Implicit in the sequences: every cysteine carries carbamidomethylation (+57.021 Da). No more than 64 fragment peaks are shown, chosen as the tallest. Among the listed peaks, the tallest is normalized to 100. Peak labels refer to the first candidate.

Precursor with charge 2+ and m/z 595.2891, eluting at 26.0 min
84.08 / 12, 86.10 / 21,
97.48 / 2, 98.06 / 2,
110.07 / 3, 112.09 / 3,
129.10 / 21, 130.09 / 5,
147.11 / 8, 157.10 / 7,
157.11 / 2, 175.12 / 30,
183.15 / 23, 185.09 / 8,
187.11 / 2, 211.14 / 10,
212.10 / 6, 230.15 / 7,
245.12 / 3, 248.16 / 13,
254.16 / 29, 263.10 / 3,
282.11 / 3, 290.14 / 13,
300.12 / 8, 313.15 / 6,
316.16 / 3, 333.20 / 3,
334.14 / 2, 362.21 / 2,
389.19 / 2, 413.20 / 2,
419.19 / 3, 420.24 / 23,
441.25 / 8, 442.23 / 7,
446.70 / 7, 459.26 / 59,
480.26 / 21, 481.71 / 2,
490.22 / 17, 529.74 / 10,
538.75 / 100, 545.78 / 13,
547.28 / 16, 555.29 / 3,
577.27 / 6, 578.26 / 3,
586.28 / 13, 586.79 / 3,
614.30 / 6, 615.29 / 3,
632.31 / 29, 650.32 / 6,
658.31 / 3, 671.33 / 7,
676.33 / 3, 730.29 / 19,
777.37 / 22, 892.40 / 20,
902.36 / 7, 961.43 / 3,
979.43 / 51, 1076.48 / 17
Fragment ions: 175.12 (y1) | 290.14 (y2) | 419.19 (y3) | 547.28 (y4) | 676.33 (y5) | 777.37 (y6) | 389.19 (y6^2+) | 892.40 (y7) | 446.70 (y7^2+) | 979.43 (y8) | 490.22 (y8^2+) | 1076.48 (y9) | 538.75 (y9^2+) | 211.14 (b2) | 413.20 (b4) | 157.11 (y1-H2O) | 658.31 (y5-H2O) | 529.74 (y9-H2O^2+) | 183.15 (a2) | 586.28 (parent-H2O^2+) | 157.10 (internal PS-CO) | 185.09 (internal PS) | 282.11 (internal PSD-H2O) | 300.12 (internal PSD) | 84.08 (immonium K-NH3) | 86.10 (immonium L/I) | 112.09 (immonium R-NH3)
Best match: LPSDTEKEDR - 0.99
Molecular formula: C48H80N14O21
Monoisotopic mass: 1188.5622 Da
Precursor error: +1.2 ppm
Matched intensity: 55%
Bonds covered: 9 of 9
Protein match: Reticulon-4 (Rtn4, Q99P72)
Position in protein: 951-960
Precursor neutral mass: 1188.564 Da
Order not fixed by the main ion series: none

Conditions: Source organism: Mus musculus. Sample conditions: treatment: proximity labeling with Lamp1 bait. Proteolysis was carried out with trypsin. Mass spectrometer: Q Exactive. Fragmentation method: HCD.